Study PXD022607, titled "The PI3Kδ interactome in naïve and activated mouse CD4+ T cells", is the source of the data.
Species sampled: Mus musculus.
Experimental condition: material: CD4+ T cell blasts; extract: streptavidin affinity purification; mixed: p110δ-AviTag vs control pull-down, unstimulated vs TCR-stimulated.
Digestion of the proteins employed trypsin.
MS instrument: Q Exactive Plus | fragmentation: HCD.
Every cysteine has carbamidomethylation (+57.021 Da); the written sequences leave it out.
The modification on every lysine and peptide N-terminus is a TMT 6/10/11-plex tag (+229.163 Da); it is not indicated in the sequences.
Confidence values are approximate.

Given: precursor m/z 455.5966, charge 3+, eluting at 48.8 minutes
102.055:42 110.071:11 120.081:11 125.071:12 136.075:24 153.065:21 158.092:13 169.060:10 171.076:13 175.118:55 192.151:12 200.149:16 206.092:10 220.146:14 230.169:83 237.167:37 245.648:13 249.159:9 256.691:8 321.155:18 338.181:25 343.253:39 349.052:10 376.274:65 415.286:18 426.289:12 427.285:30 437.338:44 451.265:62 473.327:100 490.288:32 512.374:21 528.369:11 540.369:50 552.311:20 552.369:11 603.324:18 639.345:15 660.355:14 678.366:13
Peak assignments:
376.274: y1
473.327: y2
237.167: y2(2+)
343.253: b1
490.288: b2
678.366: b4
426.289: b2-CH4SO
660.355: b4-H2O
230.169: whole tag
Likeliest peptide: LM[+15.9949]STVDPK (confidence 0.99)
Mods: oxidation on M2
Chemical formula: C54[13C]8H107N11[15N]2O18S
Monoisotopic mass: 1363.7787 Da
Error: -7.8 ppm
Share of listed intensity explained: 38%
Backbone bonds with an ion: 5 of 7
Protein: Serine and arginine-rich splicing factor 11 (Srsf11, E9Q6E5)
Protein positions: 218-225
Organism: Mus musculus
Measured neutral mass: 1363.768 Da